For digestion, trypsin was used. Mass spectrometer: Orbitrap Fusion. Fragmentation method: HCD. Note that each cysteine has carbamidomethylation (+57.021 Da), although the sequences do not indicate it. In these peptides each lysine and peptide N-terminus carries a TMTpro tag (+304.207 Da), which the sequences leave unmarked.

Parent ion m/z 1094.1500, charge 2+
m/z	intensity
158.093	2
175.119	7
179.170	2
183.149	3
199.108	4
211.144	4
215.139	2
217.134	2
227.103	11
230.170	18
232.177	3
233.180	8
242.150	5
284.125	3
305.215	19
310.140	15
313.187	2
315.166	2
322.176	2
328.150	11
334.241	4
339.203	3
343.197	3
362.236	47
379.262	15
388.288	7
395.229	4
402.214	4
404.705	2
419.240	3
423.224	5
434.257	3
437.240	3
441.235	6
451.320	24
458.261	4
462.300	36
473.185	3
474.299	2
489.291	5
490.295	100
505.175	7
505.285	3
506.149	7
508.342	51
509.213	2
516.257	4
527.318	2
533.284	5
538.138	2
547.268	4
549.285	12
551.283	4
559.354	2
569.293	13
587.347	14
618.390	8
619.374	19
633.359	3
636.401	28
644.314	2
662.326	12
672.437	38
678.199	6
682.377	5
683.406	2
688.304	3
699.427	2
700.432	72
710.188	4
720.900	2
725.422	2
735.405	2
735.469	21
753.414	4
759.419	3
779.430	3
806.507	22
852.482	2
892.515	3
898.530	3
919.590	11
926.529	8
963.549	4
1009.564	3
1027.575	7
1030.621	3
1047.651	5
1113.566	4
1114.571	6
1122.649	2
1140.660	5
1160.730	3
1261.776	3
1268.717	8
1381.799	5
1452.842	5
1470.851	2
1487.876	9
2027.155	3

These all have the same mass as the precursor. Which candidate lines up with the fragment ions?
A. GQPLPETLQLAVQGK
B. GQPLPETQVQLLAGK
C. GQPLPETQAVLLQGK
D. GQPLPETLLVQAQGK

A, peptide GQPLPETLQLAVQGK.

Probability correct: 0.99
Labelled peaks:
- internal PL-CO, 183.149
- internal PE-CO, 199.108
- internal PL, 211.144
- internal TL, 215.139
- internal PE, 227.103
- internal LQ, 242.150
- intact tag, 305.215
- internal PET-H2O, 310.140
- internal QLA, 313.187
- internal PET, 328.150
- a1, 334.241
- internal QPL, 339.203
- internal TLQ, 343.197
- b1, 362.236
- internal PLPE, 437.240
- internal LPET, 441.235
- y1, 451.320
- a2, 462.300
- b2, 490.295
- y2, 508.342
- a3, 559.354
- internal PETLQ, 569.293
- b3, 587.347
- y3-H2O, 618.390
- y3-NH3, 619.374
- y3, 636.401
- a4, 672.437
- internal PETLQL, 682.377
- b4-NH3, 683.406
- b4, 700.432
- y4, 735.469
- y5, 806.507
- a6, 898.530
- y6, 919.590
- b6, 926.529
- b7-H2O, 1009.564
- b7, 1027.575
- y7-NH3, 1030.621
- y7, 1047.651
- b8-H2O, 1122.649
- b8, 1140.660
- y8, 1160.730
- y9, 1261.776
- b9, 1268.717
- b10, 1381.799
- b11, 1452.842
- y11-NH3, 1470.851
- y11, 1487.876